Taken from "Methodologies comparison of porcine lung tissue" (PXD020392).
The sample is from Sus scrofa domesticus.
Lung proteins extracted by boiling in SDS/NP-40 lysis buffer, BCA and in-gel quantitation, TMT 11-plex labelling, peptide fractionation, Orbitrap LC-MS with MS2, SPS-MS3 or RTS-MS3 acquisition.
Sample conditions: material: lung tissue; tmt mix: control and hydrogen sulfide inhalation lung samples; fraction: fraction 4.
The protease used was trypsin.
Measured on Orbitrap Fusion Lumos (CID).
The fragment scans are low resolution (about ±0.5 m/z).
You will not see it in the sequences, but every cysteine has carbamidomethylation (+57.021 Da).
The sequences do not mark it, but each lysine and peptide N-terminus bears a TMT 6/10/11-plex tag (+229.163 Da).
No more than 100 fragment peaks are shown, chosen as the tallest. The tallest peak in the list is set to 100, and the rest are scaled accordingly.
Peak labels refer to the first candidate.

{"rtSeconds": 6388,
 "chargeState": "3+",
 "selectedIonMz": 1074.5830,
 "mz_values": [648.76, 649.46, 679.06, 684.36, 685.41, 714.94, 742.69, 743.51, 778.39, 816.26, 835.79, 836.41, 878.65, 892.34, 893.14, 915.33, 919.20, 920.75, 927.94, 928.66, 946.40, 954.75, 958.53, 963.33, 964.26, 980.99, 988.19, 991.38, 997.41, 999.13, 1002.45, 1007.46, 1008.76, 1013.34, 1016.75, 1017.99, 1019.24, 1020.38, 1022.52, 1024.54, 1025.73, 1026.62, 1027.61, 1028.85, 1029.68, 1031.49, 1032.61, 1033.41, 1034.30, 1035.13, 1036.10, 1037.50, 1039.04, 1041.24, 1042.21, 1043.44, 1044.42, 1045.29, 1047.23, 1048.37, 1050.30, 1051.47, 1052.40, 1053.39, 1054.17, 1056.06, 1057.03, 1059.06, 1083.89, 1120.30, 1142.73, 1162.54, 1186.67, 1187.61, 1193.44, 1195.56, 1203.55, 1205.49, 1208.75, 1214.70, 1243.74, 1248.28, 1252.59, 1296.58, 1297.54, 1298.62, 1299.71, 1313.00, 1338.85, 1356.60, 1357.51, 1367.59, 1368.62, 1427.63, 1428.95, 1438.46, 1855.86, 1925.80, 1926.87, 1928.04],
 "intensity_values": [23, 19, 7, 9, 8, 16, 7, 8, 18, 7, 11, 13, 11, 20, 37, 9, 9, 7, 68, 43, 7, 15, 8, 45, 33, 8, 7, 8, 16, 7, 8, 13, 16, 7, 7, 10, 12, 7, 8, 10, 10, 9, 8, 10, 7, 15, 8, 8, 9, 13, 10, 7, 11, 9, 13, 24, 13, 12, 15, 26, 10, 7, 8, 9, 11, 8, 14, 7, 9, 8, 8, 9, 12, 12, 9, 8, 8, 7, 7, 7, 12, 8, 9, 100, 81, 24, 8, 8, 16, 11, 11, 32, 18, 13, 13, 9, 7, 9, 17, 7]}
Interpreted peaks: 915.33 (y7), 1043.44 (y8 +Q), 1142.73 (y9 +V), 1296.58 (y11 +PG), 648.76 (y11^2), 1367.59 (y12 +A), 684.36 (y12^2), 1203.55 (y23^2), 816.26 (b5), 1186.67 (b8 +EQL), 1243.74 (b9 +G), 1356.60 (b10 +L), 1427.63 (b11 +A), 836.41 (b14^2 +GAD), 892.34 (b15^2 +L), 927.94 (b16^2 +A), 1925.80 (b17 +A), 963.33 (b17^2), 1338.85 (b24^2), 980.99 (y19-H2O^2), 1031.49 (b19-H2O^2), 1044.42 (y8 isotope), 1297.54 (y11 isotope), 1357.51 (b10 isotope), 1368.62 (y12 isotope)
Candidate: SWSLLEQLGLAGADLAAPGVQQQLELER (prob. 90%)
Mods: only the fixed ones | Formula: C140[13C]4H234N37[15N]O45 | Intensity explained: 41% | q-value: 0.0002 | From protein: Serine/threonine-protein kinase N1 (PKN1, A0A8D1XTE1) | Location: 27-54 | Protein's organism: Sus scrofa | Neutral mass: 3220.727 Da | Order taken from the database: S1-L5, E6-L8, G12-D14, P18-G19, Q22-L24, E25-R28